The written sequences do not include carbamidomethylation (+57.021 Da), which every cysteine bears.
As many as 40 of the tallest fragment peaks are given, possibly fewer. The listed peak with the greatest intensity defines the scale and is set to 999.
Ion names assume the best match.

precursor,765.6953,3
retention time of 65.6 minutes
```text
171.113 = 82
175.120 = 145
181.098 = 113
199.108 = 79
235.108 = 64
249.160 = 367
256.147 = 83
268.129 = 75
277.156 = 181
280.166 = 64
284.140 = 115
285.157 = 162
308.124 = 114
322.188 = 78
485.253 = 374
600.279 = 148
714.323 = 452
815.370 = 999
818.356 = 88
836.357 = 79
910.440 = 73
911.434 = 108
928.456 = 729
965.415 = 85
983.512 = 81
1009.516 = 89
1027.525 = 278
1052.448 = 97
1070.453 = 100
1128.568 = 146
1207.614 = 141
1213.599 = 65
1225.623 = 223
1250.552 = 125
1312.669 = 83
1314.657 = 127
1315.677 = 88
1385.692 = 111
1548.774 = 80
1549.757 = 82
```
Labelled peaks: y(1) at 175.12, y(2) at 322.19, y(3) at 485.25, y(4) at 600.28, y(5) at 714.32, y(6) at 815.37, y(7) at 928.46, y(8) at 1027.53, y(9) at 1128.57, y(10) at 1225.62, y(11) at 1312.67, b(3) at 308.12, b(8) at 836.36, b(10) at 1070.45, y(7)-H2O at 910.44, y(7)-NH3 at 911.43, y(8)-H2O at 1009.52, y(10)-H2O at 1207.61, b(8)-H2O at 818.36, b(9)-H2O at 965.42, b(10)-H2O at 1052.45, b(12)-H2O at 1250.55, PT-CO internal at 171.11, PT-H2O internal at 181.10, PT internal at 199.11, FS internal at 235.11, PW-CO internal at 256.15, PW internal at 284.14
Peptide: SGYSGPWTFSPTVLTNDYFR, 0.99
Chemical formula: C107H147N25O32 | Mass error: -0.1 ppm | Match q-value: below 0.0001 | Source protein: Cytochrome c peroxidase, mitochondrial (CCP1, Q4ING3) | Protein positions: 249-268 | Protein's organism: Gibberella zeae | Measured neutral mass: 2294.064 Da

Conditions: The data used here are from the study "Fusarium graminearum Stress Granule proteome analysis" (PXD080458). The sample is from Fusarium graminearum. Conditions of this sample: extract: stress granule-enriched fraction. Proteins were cut into peptides with trypsin. MS/MS acquired on Q Exactive.